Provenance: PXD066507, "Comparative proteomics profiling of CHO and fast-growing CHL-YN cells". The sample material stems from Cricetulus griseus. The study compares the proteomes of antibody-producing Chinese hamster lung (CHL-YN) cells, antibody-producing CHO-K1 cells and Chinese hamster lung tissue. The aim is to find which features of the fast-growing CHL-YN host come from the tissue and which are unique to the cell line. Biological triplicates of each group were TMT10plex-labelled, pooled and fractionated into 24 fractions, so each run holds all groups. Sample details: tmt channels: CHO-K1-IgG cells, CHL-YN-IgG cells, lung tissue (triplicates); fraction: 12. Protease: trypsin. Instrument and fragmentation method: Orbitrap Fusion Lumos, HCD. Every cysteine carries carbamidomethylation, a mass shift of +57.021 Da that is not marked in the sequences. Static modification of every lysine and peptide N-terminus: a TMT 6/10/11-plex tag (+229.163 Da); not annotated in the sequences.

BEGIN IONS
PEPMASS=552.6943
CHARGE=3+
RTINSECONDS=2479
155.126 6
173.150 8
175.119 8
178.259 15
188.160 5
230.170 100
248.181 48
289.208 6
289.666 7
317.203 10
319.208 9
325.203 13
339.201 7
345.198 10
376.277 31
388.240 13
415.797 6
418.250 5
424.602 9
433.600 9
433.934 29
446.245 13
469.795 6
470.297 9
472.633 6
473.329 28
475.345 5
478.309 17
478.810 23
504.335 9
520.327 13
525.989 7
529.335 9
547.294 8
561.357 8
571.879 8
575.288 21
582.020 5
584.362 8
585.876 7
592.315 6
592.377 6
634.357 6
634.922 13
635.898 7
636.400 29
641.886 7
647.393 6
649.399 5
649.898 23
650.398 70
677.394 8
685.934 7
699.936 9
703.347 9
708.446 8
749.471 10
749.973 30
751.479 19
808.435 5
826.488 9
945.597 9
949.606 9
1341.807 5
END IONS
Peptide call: SAPVIEKPK
Probability correct: 90%
Mass error: +1.2 ppm; Matched intensity: 26%; Bonds covered: 6 of 8; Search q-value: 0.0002; Protein's organism: Cricetulus griseus; Order not shown by the fragments: P3-V4, I5-E6
Peak labels: 230.17 = whole tag, 376.28 = y1+, 473.33 = y2+, 634.92 = y7++, 388.24 = b2+, 317.20 = b1+, 826.49 = b6+, 584.36 = b4+, 592.38 = b7++, 415.80 = y3++, 289.21 = a1+